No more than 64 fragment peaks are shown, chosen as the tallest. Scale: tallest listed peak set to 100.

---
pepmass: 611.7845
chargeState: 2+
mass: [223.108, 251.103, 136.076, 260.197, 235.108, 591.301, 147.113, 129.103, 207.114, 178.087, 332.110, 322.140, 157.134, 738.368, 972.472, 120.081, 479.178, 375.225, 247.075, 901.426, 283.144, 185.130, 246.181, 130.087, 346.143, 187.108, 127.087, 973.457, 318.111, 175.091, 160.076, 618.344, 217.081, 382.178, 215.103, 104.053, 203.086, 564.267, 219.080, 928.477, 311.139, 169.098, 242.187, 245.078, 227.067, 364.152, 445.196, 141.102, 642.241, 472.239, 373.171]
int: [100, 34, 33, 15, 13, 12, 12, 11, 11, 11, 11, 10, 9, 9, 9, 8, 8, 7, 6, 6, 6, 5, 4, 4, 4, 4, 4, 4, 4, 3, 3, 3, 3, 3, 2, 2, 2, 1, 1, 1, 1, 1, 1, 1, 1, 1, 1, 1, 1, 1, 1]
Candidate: SYAYFSEDLK
Certainty: confident, 99%
Calculated monoisotopic mass: 1221.5554 Da
Precursor error: -0.8 ppm
Matched intensity: 82%
From protein: 4-amino-5-hydroxymethyl-2-methylpyrimidine phosphate synthase (nmt-1, A7UXC1)
Protein positions: 261-270
Residues the ladder does not order: S1-Y2, S6-E7
Fragment assignments: y1 (147.113); y2 (260.197); y3 (375.225); y5 (591.301); y6 (738.368); y7 (901.426); y8 (972.472); b2 (251.103); b3 (322.140); y1-H2O (129.103); y1-NH3 (130.087); y2-H2O (242.187); a2 (223.108); int YA-CO (207.114); int SE (217.081); int ED-H2O (227.067); int YA (235.108); int ED (245.078); int YF-CO (283.144); int YF (311.139); int SED (332.110); int FSE-H2O (346.143); int FSE (364.152); int AYF (382.178); int SEDL (445.196); int FSED (479.178); Imm-F (120.081); Imm-Y (136.076)

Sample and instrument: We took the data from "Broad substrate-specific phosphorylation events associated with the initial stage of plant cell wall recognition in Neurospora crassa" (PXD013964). The analysed material came from Neurospora crassa. Sample conditions: strain: FGSC 2489; genotype: wild type; medium: Vogel's salts, pre-grown on 2% sucrose; treatment: cellobiose; dose: 0.5%; time: 2 minute. Proteolytic enzyme: trypsin. Data acquired on Q Exactive.